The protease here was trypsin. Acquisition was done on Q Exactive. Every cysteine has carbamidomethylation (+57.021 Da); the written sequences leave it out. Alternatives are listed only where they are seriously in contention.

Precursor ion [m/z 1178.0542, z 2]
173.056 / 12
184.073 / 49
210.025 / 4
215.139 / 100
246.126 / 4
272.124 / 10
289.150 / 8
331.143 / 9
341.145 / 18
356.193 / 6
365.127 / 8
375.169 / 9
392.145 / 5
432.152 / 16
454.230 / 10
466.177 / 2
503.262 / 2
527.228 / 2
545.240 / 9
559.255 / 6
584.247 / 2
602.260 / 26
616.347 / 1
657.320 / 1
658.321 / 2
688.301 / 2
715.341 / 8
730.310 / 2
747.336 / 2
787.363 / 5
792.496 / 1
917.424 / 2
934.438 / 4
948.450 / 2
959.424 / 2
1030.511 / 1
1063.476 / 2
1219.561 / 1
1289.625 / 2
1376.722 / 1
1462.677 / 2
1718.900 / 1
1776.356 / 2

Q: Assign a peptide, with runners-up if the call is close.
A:
- [Carbamyl]-EVCLGIDEFINQITTFGCPV (confidence 90%)

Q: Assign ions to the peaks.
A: [(173.056, "b(1)"), (215.139, "y(2)"), (272.124, "b(2)"), (331.143, "int. CLG"), (356.193, "int. INQ"), (365.127, "int. FGC"), (375.169, "y(3)"), (392.145, "int. DEF"), (432.152, "b(3)"), (466.177, "int. TFGC"), (503.262, "int. FINQ"), (527.228, "b(4)-H2O"), (545.240, "b(4)"), (584.247, "b(5)-H2O"), (602.260, "b(5)"), (715.341, "b(6)"), (959.424, "b(8)"), (1219.561, "b(10)")]